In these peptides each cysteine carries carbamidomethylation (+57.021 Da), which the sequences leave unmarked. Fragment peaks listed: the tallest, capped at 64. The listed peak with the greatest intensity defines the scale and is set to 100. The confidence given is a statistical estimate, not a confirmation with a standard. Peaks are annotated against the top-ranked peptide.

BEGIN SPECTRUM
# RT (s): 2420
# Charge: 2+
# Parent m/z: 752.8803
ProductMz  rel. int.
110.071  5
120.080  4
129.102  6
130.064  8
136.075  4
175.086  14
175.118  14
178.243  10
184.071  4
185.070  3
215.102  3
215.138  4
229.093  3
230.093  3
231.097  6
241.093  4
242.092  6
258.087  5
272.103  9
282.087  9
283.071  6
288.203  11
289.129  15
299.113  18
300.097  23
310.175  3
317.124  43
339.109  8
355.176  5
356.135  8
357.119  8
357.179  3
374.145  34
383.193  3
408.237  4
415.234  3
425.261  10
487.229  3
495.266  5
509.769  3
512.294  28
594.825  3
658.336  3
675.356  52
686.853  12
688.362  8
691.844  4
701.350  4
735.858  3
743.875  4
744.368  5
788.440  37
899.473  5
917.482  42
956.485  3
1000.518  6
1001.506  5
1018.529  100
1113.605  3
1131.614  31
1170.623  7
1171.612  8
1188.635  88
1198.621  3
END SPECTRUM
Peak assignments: y1+ 175.118 | y2+ 288.203 | y3+ 425.261 | y4+ 512.294 | y5+ 675.356 | y6+ 788.440 | y7+ 917.482 | y8+ 1018.529 | y8++ 509.769 | y9+ 1131.614 | y10+ 1188.635 | y10++ 594.825 | b2+ 317.124 | b3+ 374.145 | b4+ 487.229 | y3-NH3+ 408.237 | y4-NH3+ 495.266 | y5-NH3+ 658.336 | y7-H2O+ 899.473 | y8-H2O+ 1000.518 | y8-NH3+ 1001.506 | y9-H2O+ 1113.605 | y10-H2O+ 1170.623 | y10-NH3+ 1171.612 | y11-H2O++ 686.853 | b2-H2O+ 299.113 | b2-NH3+ 300.097 | b3-H2O+ 356.135 | b3-NH3+ 357.119 | a2+ 289.129 | p-H2O++ 743.875 | p-NH3++ 744.368 | int LT 215.138 | int TE 231.097 | H immonium 110.071 | Y immonium 136.075
Best match: NW(+15.99)GLTELYSHLR, more likely than not, 75%
Precursor neutral mass: 1503.746 Da

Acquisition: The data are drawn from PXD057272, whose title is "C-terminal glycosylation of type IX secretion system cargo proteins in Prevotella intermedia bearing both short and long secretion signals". The sample material stems from Prevotella intermedia ATCC 25611 = DSM 20706. Enzyme: trypsin. Acquired on Orbitrap Fusion Lumos.